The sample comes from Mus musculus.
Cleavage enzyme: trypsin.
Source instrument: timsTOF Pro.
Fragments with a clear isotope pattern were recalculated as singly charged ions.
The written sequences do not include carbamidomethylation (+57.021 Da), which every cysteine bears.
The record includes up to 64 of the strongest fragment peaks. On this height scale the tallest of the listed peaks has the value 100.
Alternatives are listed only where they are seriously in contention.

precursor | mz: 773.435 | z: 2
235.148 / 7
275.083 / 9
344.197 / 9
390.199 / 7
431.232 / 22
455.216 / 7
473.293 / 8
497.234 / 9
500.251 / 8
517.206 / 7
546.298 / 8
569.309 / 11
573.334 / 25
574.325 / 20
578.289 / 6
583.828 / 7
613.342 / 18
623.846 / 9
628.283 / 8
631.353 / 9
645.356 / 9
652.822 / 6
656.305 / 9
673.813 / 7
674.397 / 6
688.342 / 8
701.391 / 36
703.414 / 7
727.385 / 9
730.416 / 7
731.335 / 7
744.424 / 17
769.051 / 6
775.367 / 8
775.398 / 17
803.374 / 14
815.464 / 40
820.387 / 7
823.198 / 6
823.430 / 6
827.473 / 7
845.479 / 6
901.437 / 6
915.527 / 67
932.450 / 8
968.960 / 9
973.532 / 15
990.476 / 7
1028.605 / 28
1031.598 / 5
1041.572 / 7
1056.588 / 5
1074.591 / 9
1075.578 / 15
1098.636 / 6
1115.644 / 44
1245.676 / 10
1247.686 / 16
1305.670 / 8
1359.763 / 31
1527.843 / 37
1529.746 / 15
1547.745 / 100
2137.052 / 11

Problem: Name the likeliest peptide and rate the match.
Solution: SVLMSLK(+86.04)QTPLSR [0.90]

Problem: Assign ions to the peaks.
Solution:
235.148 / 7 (none)
275.083 / 9 (none)
344.197 / 9 (int VLM)
390.199 / 7 (none)
431.232 / 22 (b4)
455.216 / 7 (none)
473.293 / 8 (none)
497.234 / 9 (none)
500.251 / 8 (b5-H2O)
517.206 / 7 (none)
546.298 / 8 (int MSLK(+86.04))
569.309 / 11 (none)
573.334 / 25 (y5)
574.325 / 20 (none)
578.289 / 6 (none)
583.828 / 7 (none)
613.342 / 18 (b6-H2O)
623.846 / 9 (y10++)
628.283 / 8 (none)
631.353 / 9 (b6)
645.356 / 9 (none)
652.822 / 6 (none)
656.305 / 9 (none)
673.813 / 7 (none)
674.397 / 6 (none)
688.342 / 8 (none)
701.391 / 36 (y6)
703.414 / 7 (none)
727.385 / 9 (none)
730.416 / 7 (none)
731.335 / 7 (none)
744.424 / 17 (none)
769.051 / 6 (none)
775.367 / 8 (none)
775.398 / 17 (none)
803.374 / 14 (none)
815.464 / 40 (none)
820.387 / 7 (none)
823.198 / 6 (none)
823.430 / 6 (none)
827.473 / 7 (b7-H2O)
845.479 / 6 (b7)
901.437 / 6 (none)
915.527 / 67 (y7)
932.450 / 8 (none)
968.960 / 9 (none)
973.532 / 15 (b8)
990.476 / 7 (none)
1028.605 / 28 (y8)
1031.598 / 5 (none)
1041.572 / 7 (none)
1056.588 / 5 (b9-H2O)
1074.591 / 9 (b9)
1075.578 / 15 (none)
1098.636 / 6 (none)
1115.644 / 44 (y9)
1245.676 / 10 (none)
1247.686 / 16 (none)
1305.670 / 8 (none)
1359.763 / 31 (y11)
1527.843 / 37 (none)
1529.746 / 15 (none)
1547.745 / 100 (none)
2137.052 / 11 (none)

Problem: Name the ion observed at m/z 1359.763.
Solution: The signal at m/z 1359.763 corresponds to y11, namely the last 11 residues (LMSLKQTPLSR), charge 1+.

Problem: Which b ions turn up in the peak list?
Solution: b4, b6, b7, b8 and b9.

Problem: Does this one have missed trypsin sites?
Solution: Count: 0.